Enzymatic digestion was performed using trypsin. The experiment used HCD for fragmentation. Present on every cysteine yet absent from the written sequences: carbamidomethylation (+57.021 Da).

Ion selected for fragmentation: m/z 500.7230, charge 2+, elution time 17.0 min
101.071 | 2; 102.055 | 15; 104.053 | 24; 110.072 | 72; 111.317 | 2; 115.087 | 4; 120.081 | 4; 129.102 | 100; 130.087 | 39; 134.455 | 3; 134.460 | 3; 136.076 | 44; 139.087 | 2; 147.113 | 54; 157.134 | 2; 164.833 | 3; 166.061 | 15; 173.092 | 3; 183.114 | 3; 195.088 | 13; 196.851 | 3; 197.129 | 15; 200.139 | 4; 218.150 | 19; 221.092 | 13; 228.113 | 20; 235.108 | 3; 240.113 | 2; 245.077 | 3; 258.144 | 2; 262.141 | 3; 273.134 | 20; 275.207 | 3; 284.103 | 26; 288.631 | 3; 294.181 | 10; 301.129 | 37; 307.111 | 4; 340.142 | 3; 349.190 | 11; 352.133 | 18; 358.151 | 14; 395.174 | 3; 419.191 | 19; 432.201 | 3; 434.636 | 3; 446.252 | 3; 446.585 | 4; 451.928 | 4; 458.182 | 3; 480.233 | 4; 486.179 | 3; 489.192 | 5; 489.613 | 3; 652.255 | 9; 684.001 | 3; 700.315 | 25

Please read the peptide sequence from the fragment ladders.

Taking the precursor at m/z 500.7230 with its charge of 2+, we get a neutral mass of 999.431 Da.

y series from the C-terminal end, starting value H2O + H+ (19.018):
y1 147.113: +128.095 = K
y2 218.150: +71.037 = A
y3 349.190: +131.040 = M
y4 480.233: +131.043 = M
y6 700.315: +220.082 = possibly G + Y (order not shown)
Difference between MH+ and the last y ion: 300.12 = possibly H + Y, or N + W (order not shown)

From the N-terminus, the b series, with one proton (1.007) as its origin:
b2 301.129: +300.122 = possibly H + Y, or N + W (order not shown)
b3 358.151: +57.022 = G
b5 652.255: +294.104 = possibly F + M(+15.99), or M + Y (order not shown)
Going from the last b ion to the whole peptide (MH+ minus water): 330.17 = residues left unassigned

Between the cleavages of b 358.151 and y 480.233, by the precursor mass: 163.06 = Y

Result: (300.122 Da)GYMMAK, incomplete where a mass is shown.

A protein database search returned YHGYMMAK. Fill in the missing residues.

300.122: YH, 300.122 by calculation
The peptide's calculated mass is 999.431 Da.

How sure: 99%
Peak annotations: 104.053 is Imm-M, 110.072 is Imm-H, 129.102 is y1-H2O, 130.087 is y1-NH3, 136.076 is Imm-Y, 147.113 is y1, 195.088 is int HG, 200.139 is y2-H2O, 218.150 is y2, 221.092 is int GY, 273.134 is a2, 301.129 is b2, 340.142 is b3-H2O, 349.190 is y3, 352.133 is int GYM, 358.151 is b3, 419.191 is y7 2+, 480.233 is y4, 489.192 is int HGYM, 652.255 is b5, 700.315 is y6